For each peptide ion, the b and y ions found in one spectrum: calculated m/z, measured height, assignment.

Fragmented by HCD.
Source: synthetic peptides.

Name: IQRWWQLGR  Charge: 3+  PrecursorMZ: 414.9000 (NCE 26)
175.1190 3% y1+, 232.1404 7% y2+, 242.1499 3% b2+, 345.2245 19% y3+, 385.7085 3% b5++, 398.2510 2% b3+, 449.7378 2% b6++, 473.2831 15% y4+, 501.2750 34% y7++, 565.3043 100% y8++
584.3303 3% b4+, 659.3624 4% y5+, 770.4097 4% b5+, 845.4417 3% y6+, 898.4683 2% b6+

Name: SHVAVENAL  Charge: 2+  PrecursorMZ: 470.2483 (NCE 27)
132.1019 51% y1+, 203.1390 24% y2+, 225.0982 19% b2+, 312.1610 14% b6++, 317.1819 2% y3+, 324.1666 28% b3+, 369.1825 13% b7++, 395.2037 42% b4+, 404.7010 12% b8++, 494.2722 69% b5+
623.3148 60% b6+, 737.3577 100% b7+, 808.3948 50% b8+

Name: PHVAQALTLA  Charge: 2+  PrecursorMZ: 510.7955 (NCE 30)
203.1390 79% y2+, 235.1190 34% b2+, 267.1452 6% b5++, 302.6637 21% b6++, 304.1867 13% y3+, 334.1874 15% b3+, 359.2057 13% b7++, 405.2245 14% b4+, 409.7296 66% b8++, 417.2708 1% y4+
466.2716 4% b9++, 533.2831 32% b5+, 604.3202 90% b6+, 717.4042 65% b7+, 818.4519 100% b8+, 931.5359 1% b9+

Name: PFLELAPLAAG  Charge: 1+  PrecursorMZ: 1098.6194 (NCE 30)
218.1135 5% y3+, 245.1284 56% b2+, 358.2125 53% b3+, 428.2504 55% y5+, 487.2551 100% b4+, 499.2875 15% y6+, 600.3392 59% b5+, 671.3763 65% b6+, 768.4291 16% b7+, 881.5131 8% b8+
952.5502 9% b9+, 1023.5873 3% b10+

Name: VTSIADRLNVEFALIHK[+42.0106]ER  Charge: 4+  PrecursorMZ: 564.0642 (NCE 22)
201.1234 13% b2+, 528.3035 2% y8++, 592.8248 2% y9++, 594.6601 4% y14+++, 611.3260 2% y4+, 618.3391 21% y15+++, 642.3589 1% y10++, 656.0338 11% y16+++, 685.0445 100% y17+++, 718.7271 26% y18+++
724.4100 1% y5+